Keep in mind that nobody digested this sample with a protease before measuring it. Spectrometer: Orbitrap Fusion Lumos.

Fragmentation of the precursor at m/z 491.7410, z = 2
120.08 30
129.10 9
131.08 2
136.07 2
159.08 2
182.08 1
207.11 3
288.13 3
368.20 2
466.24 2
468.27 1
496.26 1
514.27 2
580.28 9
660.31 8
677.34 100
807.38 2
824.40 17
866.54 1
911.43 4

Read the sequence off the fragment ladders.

The uncharged mass of the precursor at m/z 491.7410 (2+) is 981.467 Da.

y series, read from the C-terminus, beginning at water plus a proton (19.018):
y1 182.08: +163.06 = Y
y3 466.24: +284.16 = a gap, perhaps Q + R
y4 580.28: +114.04 = N
y5 677.34: +97.06 = P
y6 824.40: +147.06 = F
y7 911.43: +87.03 = S
From the final y ion to the whole peptide (MH+): 71.04 = A

These singly charged ions give only part of the sequence: ASFPN(284.16 Da)Y.

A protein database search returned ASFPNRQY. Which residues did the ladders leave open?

284.16 Da is RQ, whose residues add up to 284.160.
Total: 981.467 Da calculated, 981.467 Da from the precursor.

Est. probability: 99%
Explained peaks: y1 (182.08), y3 (466.24), y4 (580.28), y5 (677.34), y6 (824.40), y7 (911.43), b2 (159.08), y5-NH3 (660.31), y6-NH3 (807.38), b3-H2O (288.13), a2 (131.08), int PNR (368.20), int PNRQ (496.26), Imm-F (120.08), Imm-Y (136.07)